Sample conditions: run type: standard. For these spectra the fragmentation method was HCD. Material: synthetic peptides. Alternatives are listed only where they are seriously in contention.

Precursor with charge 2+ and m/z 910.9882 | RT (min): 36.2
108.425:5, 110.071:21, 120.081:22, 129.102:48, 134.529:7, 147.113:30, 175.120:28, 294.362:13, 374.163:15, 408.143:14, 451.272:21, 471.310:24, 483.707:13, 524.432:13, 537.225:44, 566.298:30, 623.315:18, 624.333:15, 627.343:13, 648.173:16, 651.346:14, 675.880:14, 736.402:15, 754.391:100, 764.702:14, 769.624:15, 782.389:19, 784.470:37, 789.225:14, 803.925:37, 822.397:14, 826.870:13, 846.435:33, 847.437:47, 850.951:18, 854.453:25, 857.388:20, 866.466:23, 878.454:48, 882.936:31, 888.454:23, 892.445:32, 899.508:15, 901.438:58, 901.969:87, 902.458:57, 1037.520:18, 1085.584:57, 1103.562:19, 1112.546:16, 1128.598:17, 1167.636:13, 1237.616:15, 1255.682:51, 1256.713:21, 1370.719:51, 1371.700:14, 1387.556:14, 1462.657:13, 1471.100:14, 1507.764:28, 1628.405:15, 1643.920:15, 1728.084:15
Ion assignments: 754.391: y13++, 901.969: parent-H2O++, 1085.584: y9, 902.458: parent-NH3++, 1255.682: y11, 1370.719: y12, 129.102: y1-H2O, 784.470: y7, 803.925: y14++, 566.298: b5, 147.113: y1, 1507.764: y13, 854.453: y15++, 471.310: y4, 110.071: imm(H), 451.272: b4, 1037.520: b9, 623.315: b6, 1237.616: b11, 736.402: b7, 899.508: y8
Best hit: ITVHDGIWDAELPRAK, 0.99
Chemical formula: C82H129N23O24; Calculated mass: 1819.9581 Da; Matched intensity: 48%; Bonds covered: 12 of 15; Measured neutral mass: 1819.962 Da; Order not fixed by the main ion series: A10-E11, P13-A15